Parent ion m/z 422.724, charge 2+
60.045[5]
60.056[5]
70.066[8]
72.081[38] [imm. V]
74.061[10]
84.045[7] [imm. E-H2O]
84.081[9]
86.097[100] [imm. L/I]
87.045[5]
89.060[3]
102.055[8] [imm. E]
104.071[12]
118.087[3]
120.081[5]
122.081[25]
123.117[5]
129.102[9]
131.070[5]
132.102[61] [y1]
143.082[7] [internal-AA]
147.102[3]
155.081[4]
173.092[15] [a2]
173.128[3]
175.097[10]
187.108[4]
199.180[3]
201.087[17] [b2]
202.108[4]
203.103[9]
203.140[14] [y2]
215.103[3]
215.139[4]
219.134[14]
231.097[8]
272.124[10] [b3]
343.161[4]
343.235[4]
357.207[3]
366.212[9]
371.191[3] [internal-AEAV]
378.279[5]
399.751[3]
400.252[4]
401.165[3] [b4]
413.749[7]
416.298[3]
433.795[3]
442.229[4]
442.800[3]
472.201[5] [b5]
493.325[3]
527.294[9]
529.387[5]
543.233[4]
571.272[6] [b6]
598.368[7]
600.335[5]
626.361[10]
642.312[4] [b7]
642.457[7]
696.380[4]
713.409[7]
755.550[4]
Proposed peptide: AEAEAVAAL
Estimated probability: 99%
Share of listed intensity explained: 50%; Bonds covered: 7 of 8; Observed mass: 843.433 Da

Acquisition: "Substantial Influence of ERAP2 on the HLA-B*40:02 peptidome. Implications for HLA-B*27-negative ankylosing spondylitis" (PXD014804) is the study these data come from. Derived from Homo sapiens. Sample details: strain: HMy2.C1R transfected with HLA-B*40:02; material: B lymphoblastoid cells; extract: HLA class I-bound peptides (W6/32 immunoaffinity, acid elution). The spectra come from peptides that were not subjected to protease digestion. Precursors were fragmented using HCD; instrument: Q Exactive.